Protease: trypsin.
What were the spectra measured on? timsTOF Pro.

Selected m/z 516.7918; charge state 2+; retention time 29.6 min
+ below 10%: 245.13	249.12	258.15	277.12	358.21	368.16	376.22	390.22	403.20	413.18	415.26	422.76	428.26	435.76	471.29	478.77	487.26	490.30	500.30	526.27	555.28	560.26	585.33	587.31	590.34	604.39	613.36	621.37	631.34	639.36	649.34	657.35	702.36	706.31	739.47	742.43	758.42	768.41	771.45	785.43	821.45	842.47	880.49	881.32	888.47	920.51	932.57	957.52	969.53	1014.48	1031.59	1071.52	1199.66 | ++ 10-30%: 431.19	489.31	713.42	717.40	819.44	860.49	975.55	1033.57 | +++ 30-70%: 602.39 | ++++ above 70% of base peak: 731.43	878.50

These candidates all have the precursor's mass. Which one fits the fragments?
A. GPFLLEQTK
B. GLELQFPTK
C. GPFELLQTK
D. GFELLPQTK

Answer: C
A count of matched b and y ions gives 6 for A, 2 for B, 9 for C and 4 for D.

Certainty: firm
Fragment assignments:
376.22	y3+
489.31	y4+
602.39	y5+
731.43	y6+
878.50	y7+
975.55	y8+
431.19	b4+
657.35	b6+
785.43	b7+
358.21	y3-H2O+
471.29	y4-H2O+
713.42	y6-H2O+
860.49	y7-H2O+
413.18	b4-H2O+
526.27	b5-H2O+
639.36	b6-H2O+
768.41	b7-NH3+
403.20	a4+
245.13	internal-PF
277.12	internal-FE